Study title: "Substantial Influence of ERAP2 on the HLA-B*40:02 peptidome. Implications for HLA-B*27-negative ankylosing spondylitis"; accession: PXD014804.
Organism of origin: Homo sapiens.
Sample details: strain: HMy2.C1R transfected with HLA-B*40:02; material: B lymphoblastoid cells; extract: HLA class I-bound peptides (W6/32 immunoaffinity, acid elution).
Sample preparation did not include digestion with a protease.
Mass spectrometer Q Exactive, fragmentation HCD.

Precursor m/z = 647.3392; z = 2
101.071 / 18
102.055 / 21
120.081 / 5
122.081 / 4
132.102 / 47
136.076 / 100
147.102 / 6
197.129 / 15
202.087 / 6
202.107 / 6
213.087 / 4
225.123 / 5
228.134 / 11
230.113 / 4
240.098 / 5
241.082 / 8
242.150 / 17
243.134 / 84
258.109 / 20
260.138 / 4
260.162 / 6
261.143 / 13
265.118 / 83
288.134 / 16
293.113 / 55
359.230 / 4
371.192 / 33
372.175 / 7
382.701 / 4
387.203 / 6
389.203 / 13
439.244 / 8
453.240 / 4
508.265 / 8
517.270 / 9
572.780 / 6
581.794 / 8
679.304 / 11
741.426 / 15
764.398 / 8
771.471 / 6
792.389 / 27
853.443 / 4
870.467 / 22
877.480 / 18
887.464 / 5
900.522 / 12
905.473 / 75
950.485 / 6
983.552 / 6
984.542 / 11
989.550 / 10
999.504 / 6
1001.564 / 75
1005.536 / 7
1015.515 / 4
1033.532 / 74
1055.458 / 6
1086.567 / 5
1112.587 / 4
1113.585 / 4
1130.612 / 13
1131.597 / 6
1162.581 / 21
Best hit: YETERLIQEL
Reliability: 0.99
Mods: none
Chemical formula: C57H92N14O20
Intensity explained: 83%
Backbone bonds with an ion: 9 of 9
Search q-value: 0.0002
Taxon: Homo sapiens
Residues whose order the peaks leave open: none
Explained peaks:
  132.102 y1
  261.143 y2
  389.203 y3
  771.471 y6
  900.522 y7
  1001.564 y8
  1130.612 y9
  293.113 b2
  679.304 b5
  792.389 b6
  905.473 b7
  453.240 b7^2+
  1033.532 b8
  517.270 b8^2+
  1162.581 b9
  581.794 b9^2+
  243.134 y2-18
  371.192 y3-18
  372.175 y3-17
  983.552 y8-18
  984.542 y8-17
  1112.587 y9-18
  1113.585 y9-17
  887.464 b7-18
  1015.515 b8-18
  508.265 b8-18^2+
  572.780 b9-18^2+
  265.118 a2
  764.398 a6
  877.480 a7
  1005.536 a8
  230.113 internal QE-28
  240.098 internal QE-18
  242.150 internal IQ
  258.109 internal QE
  101.071 imm(Q)
  102.055 imm(E)
  136.076 imm(Y)